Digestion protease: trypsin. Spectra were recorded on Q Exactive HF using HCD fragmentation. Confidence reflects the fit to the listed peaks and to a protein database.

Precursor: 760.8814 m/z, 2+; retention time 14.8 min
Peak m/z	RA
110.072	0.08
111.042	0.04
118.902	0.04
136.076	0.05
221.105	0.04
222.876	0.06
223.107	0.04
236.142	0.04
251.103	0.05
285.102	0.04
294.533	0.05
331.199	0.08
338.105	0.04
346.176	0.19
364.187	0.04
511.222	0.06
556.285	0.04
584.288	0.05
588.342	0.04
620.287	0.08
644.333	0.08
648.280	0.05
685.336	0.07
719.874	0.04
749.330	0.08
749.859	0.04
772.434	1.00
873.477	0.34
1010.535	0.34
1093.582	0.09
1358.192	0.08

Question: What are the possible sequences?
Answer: YSIM[Oxidation]HTPSTRPSK
Estimated confidence: 99%
Next best: -

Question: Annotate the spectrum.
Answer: 110.072 (imm(H)), 136.076 (imm(Y)), 223.107 (a2), 251.103 (b2), 285.102 (int. M[Oxidation]H), 331.199 (y3), 346.176 (b3-H2O), 364.187 (b3), 511.222 (b4), 588.342 (y5), 620.287 (a5), 648.280 (b5), 749.330 (b6), 772.434 (y7), 873.477 (y8), 1010.535 (y9), 1093.582 (y10-CH4SO)

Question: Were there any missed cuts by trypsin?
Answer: No missed cleavages.

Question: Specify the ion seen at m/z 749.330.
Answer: The peak at m/z 749.330 comes from b6, that is, the first 6 residues (YSIMHT), charge 1+.

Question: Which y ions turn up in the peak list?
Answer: y3, y5, y7, y8 and y9.